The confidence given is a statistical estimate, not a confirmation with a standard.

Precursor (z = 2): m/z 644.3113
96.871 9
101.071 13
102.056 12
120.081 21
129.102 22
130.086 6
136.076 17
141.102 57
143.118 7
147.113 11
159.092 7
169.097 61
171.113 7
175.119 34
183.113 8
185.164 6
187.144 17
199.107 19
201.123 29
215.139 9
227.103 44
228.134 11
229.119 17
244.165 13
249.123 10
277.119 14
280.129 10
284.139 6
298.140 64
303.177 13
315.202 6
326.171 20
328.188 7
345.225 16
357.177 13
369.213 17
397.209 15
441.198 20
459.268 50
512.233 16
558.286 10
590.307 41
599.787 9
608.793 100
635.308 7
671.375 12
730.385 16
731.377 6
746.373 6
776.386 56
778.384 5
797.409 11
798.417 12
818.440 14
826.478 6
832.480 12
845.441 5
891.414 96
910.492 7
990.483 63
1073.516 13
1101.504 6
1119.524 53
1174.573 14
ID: APEVDWMGVQR
Match confidence: 0.99
Alternative assignments: n/a
Molecular formula: C56H86N16O17S
Assignments:
96.871 9 unknown
101.071 13 Q immonium
102.056 12 E immonium
120.081 21 unknown
129.102 22 unknown
130.086 6 unknown
136.076 17 unknown
141.102 57 a2+
143.118 7 unknown
147.113 11 unknown
159.092 7 W immonium
169.097 61 b2+
171.113 7 unknown
175.119 34 y1+
183.113 8 unknown
185.164 6 unknown
187.144 17 unknown
199.107 19 int PE-CO
201.123 29 int EV-CO
215.139 9 unknown
227.103 44 int PE
228.134 11 int VQ
229.119 17 int EV
244.165 13 unknown
249.123 10 unknown
277.119 14 unknown
280.129 10 b3-H2O+
284.139 6 unknown
298.140 64 b3+
303.177 13 y2+
315.202 6 unknown
326.171 20 int PEV
328.188 7 unknown
345.225 16 unknown
357.177 13 unknown
369.213 17 a4+
397.209 15 b4+
441.198 20 int PEVD
459.268 50 y4+
512.233 16 b5+
558.286 10 unknown
590.307 41 y5+
599.787 9 y10-H2O++
608.793 100 y10++
635.308 7 precursor-H2O++
671.375 12 unknown
730.385 16 unknown
731.377 6 unknown
746.373 6 unknown
776.386 56 y6+
778.384 5 unknown
797.409 11 unknown
798.417 12 unknown
818.440 14 unknown
826.478 6 unknown
832.480 12 unknown
845.441 5 unknown
891.414 96 y7+
910.492 7 unknown
990.483 63 y8+
1073.516 13 unknown
1101.504 6 unknown
1119.524 53 y9+
1174.573 14 unknown

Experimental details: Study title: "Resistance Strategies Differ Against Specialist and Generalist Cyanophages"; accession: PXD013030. Sample conditions: organism: Synechococcus; treatment: cyanophage infection. Digestion was done with trypsin. Mass spectrometer: Q Exactive. Fragmentation method: HCD.